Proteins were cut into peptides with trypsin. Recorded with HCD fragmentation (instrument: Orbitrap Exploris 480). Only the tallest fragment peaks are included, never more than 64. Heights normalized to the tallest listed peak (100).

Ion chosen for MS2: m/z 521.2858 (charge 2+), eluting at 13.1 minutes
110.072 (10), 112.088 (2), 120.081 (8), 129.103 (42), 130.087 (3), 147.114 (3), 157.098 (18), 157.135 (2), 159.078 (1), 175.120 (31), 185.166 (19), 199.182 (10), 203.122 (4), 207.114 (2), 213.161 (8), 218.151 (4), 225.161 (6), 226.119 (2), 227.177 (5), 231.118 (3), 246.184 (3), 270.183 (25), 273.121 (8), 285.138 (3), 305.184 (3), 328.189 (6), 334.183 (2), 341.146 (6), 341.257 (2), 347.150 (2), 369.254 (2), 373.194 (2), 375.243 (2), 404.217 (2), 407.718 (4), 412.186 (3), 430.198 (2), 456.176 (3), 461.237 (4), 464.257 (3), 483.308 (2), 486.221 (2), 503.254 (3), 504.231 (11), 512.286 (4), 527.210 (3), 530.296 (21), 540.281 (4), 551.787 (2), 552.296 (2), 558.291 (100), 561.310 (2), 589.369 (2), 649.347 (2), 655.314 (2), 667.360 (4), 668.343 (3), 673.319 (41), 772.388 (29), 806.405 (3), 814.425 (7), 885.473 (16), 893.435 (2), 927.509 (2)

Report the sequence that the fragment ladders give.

Precursor record: m/z 521.2858 | charge 2+ | neutral mass 1040.557 Da.

y series, C-terminal end first, starting from the mass of water plus a proton (19.018):
y1 147.114: +128.096 = K
y2 218.151: +71.037 = A
y 404.217: +186.066 = a gap that may be W, or A + D, or E + G (this step gives no order)
y 461.237: +57.020 = G
y 558.291: +97.054 = P
y 673.319: +115.028 = D
y 772.388: +99.069 = V
y 885.473: +113.085 = L/I
Step from the last y ion to MH+: 156.09 = a gap that may be R, or G + V (this step gives no order)

With a proton (1.007) as the starting point, the b ladder from the N-terminus reads:
b 157.098: +156.091 = a gap that may be R, or G + V (this step gives no order)
b 270.183: +113.085 = L/I
b 369.254: +99.071 = V

What the steps support is [156.091]LVDPG[186.066]AK; they leave the rest open. I and L are not distinguished.

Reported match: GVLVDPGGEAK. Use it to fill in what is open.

156.091 = GV (calculated 156.090)
186.066 = GE (calculated 186.064)
Peptide mass: 1040.550 Da (calculated).

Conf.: firm, 99%
Matched peaks:
- 147.114: y1 +K
- 218.151: y2 +A
- 404.217: y4 +GE
- 461.237: y5 +G
- 558.291: y6 +P
- 673.319: y7 +D
- 772.388: y8 +V
- 885.473: y9 +L
- 157.098: b2 +GV
- 270.183: b3 +L
- 369.254: b4 +V
- 130.087: y1-NH3
- 540.281: y6-H2O
- 655.314: y7-H2O
- 806.405: b9-H2O
- 129.103: a2
- 341.257: a4
- 185.166: int VL-CO
- 213.161: int VL
- 328.189: int LVD
- 341.146: int PGGE
- 412.186: int PGGEA
Probable co-eluting peptide: LLFHPQTGK (2+), giving b2 227.177, y3 305.184, y5 530.296, y6 667.360, y7 814.425, y8 927.509